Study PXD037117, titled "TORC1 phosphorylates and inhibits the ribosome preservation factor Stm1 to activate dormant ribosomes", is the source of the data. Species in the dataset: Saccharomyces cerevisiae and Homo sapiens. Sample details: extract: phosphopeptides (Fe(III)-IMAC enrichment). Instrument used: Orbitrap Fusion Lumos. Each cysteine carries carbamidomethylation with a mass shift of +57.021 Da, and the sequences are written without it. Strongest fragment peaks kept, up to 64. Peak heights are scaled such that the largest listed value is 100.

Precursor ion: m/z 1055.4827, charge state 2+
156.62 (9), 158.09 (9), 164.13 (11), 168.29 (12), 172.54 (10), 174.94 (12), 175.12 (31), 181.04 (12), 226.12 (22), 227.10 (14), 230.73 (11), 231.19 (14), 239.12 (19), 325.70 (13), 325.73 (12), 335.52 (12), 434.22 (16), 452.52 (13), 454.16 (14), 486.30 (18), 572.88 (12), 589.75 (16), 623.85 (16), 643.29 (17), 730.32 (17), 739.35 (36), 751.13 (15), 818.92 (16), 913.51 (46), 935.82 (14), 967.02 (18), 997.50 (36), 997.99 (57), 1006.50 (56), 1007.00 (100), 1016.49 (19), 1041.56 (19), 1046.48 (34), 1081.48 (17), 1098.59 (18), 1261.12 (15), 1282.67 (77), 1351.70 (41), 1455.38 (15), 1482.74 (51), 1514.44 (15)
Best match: none found